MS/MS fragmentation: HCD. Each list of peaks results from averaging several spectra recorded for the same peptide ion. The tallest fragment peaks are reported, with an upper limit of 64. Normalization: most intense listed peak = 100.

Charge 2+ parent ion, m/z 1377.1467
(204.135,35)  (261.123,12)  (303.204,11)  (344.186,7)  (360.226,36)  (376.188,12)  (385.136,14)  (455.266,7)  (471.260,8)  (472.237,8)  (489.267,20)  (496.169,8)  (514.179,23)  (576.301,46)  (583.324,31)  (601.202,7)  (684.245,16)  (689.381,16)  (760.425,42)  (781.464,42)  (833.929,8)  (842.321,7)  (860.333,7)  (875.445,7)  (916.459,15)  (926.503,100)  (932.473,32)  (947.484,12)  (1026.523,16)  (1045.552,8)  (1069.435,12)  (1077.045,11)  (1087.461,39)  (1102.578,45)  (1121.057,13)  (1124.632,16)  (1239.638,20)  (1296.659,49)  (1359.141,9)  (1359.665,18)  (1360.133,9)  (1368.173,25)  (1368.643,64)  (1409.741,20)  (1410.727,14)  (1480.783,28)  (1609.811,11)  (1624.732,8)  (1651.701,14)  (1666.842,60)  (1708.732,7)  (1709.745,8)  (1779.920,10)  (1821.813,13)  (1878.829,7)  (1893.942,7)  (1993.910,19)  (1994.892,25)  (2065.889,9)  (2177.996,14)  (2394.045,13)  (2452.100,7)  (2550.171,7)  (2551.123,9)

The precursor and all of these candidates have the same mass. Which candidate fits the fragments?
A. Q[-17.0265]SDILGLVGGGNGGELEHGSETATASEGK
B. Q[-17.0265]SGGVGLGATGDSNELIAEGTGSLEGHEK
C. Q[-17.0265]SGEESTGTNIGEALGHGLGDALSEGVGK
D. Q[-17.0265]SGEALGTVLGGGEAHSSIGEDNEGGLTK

C = Q[-17.0265]SGEESTGTNIGEALGHGLGDALSEGVGK. The matched b and y ions number 2 for A, 0 for B, 36 for C and 1 for D.

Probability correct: 0.99
Ions assigned: y2 = 204.135, y3 = 303.204, y4 = 360.226, b4 = 385.136, y5-H2O = 471.260, y5-NH3 = 472.237, y5 = 489.267, b5-H2O = 496.169, b5 = 514.179, y6 = 576.301, b6 = 601.202, b7-H2O = 684.245, y7 = 689.381, y8 = 760.425, y18++ = 833.929, b9-H2O = 842.321, b9 = 860.333, y9 = 875.445, y10 = 932.473, y20++ = 947.484, y22++ = 1026.523, y11 = 1045.552, b11-H2O = 1069.435, y23++ = 1077.045, b11 = 1087.461, y12 = 1102.578, y13 = 1239.638, y14 = 1296.659, prec-H2O++ = 1368.173, prec-NH3++ = 1368.643, y15 = 1409.741, y15 iso1 = 1410.727, y16 = 1480.783, y17 = 1609.811, b17 = 1651.701, y18 = 1666.842, b18 = 1708.732, b18 iso1 = 1709.745, y19 = 1779.920, b19 = 1821.813, b20 = 1878.829, y20 = 1893.942, b21 = 1993.910, b21 iso1 = 1994.892, b23 = 2177.996, b25 = 2394.045, b27 = 2550.171